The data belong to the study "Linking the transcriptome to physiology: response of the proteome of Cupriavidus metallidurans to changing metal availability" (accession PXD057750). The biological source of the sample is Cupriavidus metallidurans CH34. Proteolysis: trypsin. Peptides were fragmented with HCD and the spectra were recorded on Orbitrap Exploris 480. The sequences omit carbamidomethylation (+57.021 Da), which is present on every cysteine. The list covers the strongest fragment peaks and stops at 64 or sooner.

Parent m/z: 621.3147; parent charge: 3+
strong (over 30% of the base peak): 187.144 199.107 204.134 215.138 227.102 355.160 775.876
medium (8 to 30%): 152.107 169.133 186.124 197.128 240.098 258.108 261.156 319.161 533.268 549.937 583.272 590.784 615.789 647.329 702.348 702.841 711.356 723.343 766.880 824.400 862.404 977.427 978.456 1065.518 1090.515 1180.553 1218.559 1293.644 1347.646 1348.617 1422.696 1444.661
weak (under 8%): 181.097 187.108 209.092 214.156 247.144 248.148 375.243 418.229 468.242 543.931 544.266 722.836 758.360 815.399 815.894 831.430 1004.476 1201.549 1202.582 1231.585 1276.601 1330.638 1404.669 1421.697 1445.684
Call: LTPEQLDSFRQEVDGK 99%
Elemental formula: C80H128N22O29 | Explained intensity: 75% | Backbone bonds with an ion: 10 of 15 | Protein: Pyruvate dehydrogenase E1 component (aceE, Q1LP44) | Organism: Cupriavidus metallidurans | Observed mass: 1860.922 Da | Residues the ladder does not order: L1-T2, S8-F9, R10-E12, G15-K16
Labelled peaks: 181.10: int TP-H2O | 186.12: y2-H2O | 187.11: y2-NH3 | 187.14: a2 | 197.13: b2-H2O | 199.11: int TP | 204.13: y2 | 209.09: int PE-H2O | 215.14: b2 | 227.10: int PE | 240.10: int EQ-H2O | 258.11: int EQ | 319.16: y3 | 355.16: int PEQ | 418.23: y4 | 468.24: int PEQL | 533.27: y9++ | 549.94: y14+++ | 583.27: int PEQLD | 590.78: y10++ | 647.33: y11++ | 702.35: y12-H2O++ | 702.84: y12-NH3++ | 711.36: y12++ | 775.88: y13++ | 815.40: y14-H2O++ | 815.89: y14-NH3++ | 824.40: y14++ | 831.43: y7 | 1065.52: y9 | 1180.55: y10 | 1276.60: y11-NH3 | 1293.64: y11 | 1404.67: y12-NH3 | 1421.70: y12 | 1422.70: y12 isotope